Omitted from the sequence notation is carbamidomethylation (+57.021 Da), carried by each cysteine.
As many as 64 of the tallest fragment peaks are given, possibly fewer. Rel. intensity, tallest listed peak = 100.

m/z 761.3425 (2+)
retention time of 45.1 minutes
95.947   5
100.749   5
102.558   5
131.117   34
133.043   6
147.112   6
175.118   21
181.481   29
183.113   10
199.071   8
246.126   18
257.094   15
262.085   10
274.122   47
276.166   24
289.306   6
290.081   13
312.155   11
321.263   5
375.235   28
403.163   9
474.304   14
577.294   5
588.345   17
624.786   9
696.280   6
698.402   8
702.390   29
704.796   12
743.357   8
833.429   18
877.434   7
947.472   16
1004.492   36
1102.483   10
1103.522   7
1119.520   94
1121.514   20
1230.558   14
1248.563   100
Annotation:
mz,ion
175.118,y(1)
276.166,y(2)
375.235,y(3)
474.304,y(4)
588.345,y(5)
702.390,y(6)
833.429,y(7)
947.472,y(8)
1004.492,y(9)
1119.520,y(10)
1248.563,y(11)
624.786,y(11)++
704.796,y(12)++
274.122,b(2)
403.163,b(3)
1102.483,y(10)-NH3
1230.558,y(11)-H2O
696.280,y(12)-NH3++
246.126,a(2)
262.085,internal-CE-CO
290.081,internal-CE
133.043,imm. C(cam)
Putative IDs:
* LCEN(deam)GNMNNVVTR (prob. 0.99)
Mods: deamidation on N4; Molecular formula: C59H100N20O23S2; Calculated mass: 1520.6712 Da; Mass error: -0.5 ppm; Bond coverage: 12 of 12; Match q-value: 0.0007; Organism: Homo sapiens; Measured neutral mass: 1520.670 Da; Order not shown by the fragments: none

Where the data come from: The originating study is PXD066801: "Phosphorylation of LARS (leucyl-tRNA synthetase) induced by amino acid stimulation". Organism(s): Homo sapiens. The study asks which post-translational modifications leucyl-tRNA synthetase (LARS) acquires when cells are stimulated with amino acids, linked to its lysosomal, mTORC1-activating role. FLAG-tagged LARS expressed in HEK293T cells was affinity-purified after 24 h amino acid starvation or after 1 h amino acid restimulation, and the LARS gel band was analysed for phosphorylation. Recorded for this sample: strain: HEK293T; material: cells; genotype: overexpression of FLAG-tagged LARS; extract: anti-FLAG affinity purification, in-gel digest of LARS band. For digestion, trypsin was used. The instrument used was Orbitrap Eclipse.